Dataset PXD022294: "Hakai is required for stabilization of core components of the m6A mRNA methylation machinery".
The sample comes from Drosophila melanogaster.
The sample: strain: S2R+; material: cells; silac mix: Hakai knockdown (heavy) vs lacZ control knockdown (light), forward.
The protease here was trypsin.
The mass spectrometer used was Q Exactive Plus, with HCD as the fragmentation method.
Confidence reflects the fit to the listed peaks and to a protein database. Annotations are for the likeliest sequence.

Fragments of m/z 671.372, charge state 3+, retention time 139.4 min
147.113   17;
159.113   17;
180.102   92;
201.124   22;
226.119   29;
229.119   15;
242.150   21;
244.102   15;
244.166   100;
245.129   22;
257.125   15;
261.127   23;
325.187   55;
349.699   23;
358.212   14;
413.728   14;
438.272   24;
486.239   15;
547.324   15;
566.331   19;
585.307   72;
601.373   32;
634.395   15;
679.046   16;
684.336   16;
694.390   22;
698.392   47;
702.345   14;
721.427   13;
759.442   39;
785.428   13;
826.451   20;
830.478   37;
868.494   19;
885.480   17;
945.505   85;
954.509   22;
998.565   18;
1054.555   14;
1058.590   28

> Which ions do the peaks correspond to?
244.166	y2
945.505	y9
585.307	b5
325.187	int(PQV)
698.392	b6
759.442	y7
830.478	y8
601.373	y5
226.119	int(PQ)
1058.590	y10
438.272	int(PQVL)
261.127	b2
201.124	int(LD-CO)
245.129	int(PF)
954.509	b8
694.390	int(PQVLQQ)
242.150	int(LQ)
826.451	b7
566.331	int(PQVLQ)
147.113	y1
229.119	int(LD)
257.125	int(QQ)
486.239	b4
634.395	b6-CH4SO
358.212	int(PFI)

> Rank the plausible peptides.
LM[Oxidation]PQVLQQLDAGTPFIPK
Confidence in the match: confident
Alternatives: nothing close